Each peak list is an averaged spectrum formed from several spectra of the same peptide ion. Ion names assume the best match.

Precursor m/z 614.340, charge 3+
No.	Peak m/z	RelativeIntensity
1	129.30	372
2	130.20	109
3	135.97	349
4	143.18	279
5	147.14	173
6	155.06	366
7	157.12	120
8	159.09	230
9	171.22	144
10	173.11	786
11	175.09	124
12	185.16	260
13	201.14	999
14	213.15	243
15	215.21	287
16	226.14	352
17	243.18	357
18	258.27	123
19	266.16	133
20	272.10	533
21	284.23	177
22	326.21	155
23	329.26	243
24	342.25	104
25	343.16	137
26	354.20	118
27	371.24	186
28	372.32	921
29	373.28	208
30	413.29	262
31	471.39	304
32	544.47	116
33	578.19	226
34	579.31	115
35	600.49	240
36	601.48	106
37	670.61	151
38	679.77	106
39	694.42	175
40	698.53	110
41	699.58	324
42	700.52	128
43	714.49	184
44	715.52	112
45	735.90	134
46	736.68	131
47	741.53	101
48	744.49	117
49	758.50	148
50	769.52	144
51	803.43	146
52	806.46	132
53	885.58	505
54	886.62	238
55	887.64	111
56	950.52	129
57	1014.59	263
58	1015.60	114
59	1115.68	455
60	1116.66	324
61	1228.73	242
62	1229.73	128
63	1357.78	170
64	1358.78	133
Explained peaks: 147.14 (y1 +K), 372.32 (y3 +PK), 471.39 (y4 +V), 600.49 (y5 +E), 699.58 (y6 +V), 885.58 (y7 +W), 1014.59 (y8 +E), 1115.68 (y9 +T), 1228.73 (y10 +I), 1357.78 (y11 +E), 679.77 (y11²⁺), 201.14 (b2 +AE), 272.10 (b3 +A), 371.24 (b4 +V), 258.27 (y2-NH3), 670.61 (y11-H2O²⁺), 173.11 (a2), 159.09 (Imm-W), 373.28 (y3+i), 601.48 (y5+i), 700.52 (y6+i), 886.62 (y7+i), 1015.60 (y8+i), 1116.66 (y9+i), 1229.73 (y10+i), 1358.78 (y11+i)
Top hit: AEAVIEITEWVEVPKK (firm)
Mods: none; Order taken from the database: A1-E2, P14-K15

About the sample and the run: The origin of the sample is Zea mays. Fragmented by HCD. Expect fragment mass errors of up to 0.5 m/z.